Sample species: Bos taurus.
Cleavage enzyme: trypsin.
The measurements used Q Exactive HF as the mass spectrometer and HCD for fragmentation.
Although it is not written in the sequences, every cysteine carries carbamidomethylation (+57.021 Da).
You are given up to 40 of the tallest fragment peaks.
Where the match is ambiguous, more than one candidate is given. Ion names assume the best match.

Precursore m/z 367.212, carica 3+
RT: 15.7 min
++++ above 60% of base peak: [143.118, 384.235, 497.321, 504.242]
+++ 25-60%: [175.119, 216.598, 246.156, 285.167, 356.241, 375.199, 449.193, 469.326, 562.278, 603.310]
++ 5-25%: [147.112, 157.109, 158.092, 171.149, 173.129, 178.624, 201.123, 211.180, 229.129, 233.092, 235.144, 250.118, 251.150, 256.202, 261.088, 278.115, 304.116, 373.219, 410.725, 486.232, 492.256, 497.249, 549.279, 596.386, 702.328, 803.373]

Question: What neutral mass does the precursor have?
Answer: In daltons, 1098.614, from (m/z − 1.00728) × 3.

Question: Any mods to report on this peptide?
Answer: No, none to report.

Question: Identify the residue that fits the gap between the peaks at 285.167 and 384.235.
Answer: It works out to 99.068, which fits valine (V) (residue mass 99.068).

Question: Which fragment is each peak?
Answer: 175.12 y1, 246.16 y2, 375.20 y3, 504.24 y4, 603.31 y5, 285.17 b2, 384.24 b3, 497.32 b4, 596.39 b5, 157.11 y1-H2O, 158.09 y1-NH3, 229.13 y2-NH3, 486.23 y4-H2O, 356.24 a3, 469.33 a4

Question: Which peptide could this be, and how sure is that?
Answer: RQVLVEEAR
How sure: 99%
Next best: none found